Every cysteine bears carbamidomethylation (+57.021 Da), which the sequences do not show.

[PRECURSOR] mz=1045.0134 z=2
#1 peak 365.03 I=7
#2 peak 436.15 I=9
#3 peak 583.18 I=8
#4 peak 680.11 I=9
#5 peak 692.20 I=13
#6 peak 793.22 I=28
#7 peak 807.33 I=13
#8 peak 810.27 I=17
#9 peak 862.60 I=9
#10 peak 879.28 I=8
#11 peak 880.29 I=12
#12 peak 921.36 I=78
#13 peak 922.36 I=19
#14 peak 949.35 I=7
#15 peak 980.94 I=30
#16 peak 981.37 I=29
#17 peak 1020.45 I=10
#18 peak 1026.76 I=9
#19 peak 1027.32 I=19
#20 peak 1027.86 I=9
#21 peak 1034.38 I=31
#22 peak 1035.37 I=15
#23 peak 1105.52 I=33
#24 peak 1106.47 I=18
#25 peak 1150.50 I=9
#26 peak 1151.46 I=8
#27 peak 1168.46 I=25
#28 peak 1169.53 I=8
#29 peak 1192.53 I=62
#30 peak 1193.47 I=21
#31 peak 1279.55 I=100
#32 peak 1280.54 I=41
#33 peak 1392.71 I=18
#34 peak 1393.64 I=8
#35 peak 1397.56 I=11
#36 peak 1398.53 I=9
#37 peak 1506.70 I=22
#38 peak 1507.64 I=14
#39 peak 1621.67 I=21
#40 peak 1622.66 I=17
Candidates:
- AGPELDNLSSAINDQQAFAK (confident, 99%)
Molecular formula: C89H141N25O33
Calculated mass: 2088.0124 Da
Precursor mass error: -0.1 ppm
Explained intensity: 86%
Observed mass: 2088.012 Da
Order not shown by the fragments: A1-G2, P3-L5, F18-K20
Assignments:
y3: 365.03
y4: 436.15
b6: 583.18
b7-NH3: 680.11
y6: 692.20
b8-NH3: 793.22
y7: 807.33
b8: 810.27
b9-H2O: 879.28
b9-NH3: 880.29
y8: 921.36
y8 isotope: 922.36
y18++: 980.94
y9: 1034.38
y9 isotope: 1035.37
y10: 1105.52
y10 isotope: 1106.47
b12-H2O: 1150.50
b12: 1168.46
b12 isotope: 1169.53
y11: 1192.53
y11 isotope: 1193.47
y12: 1279.55
y12 isotope: 1280.54
y13: 1392.71
y13 isotope: 1393.64
b14: 1397.56
b14 isotope: 1398.53
y14: 1506.70
y15: 1621.67
y15 isotope: 1622.66

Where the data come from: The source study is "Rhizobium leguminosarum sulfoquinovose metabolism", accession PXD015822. Organism(s): Rhizobium cf. leguminosarum. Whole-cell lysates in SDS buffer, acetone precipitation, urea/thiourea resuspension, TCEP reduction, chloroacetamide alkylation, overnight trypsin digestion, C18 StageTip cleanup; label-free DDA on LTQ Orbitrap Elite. The enzyme used for digestion was trypsin. Spectra were recorded on LTQ Orbitrap Elite using CID fragmentation. The fragment scans are low resolution (about ±0.5 m/z).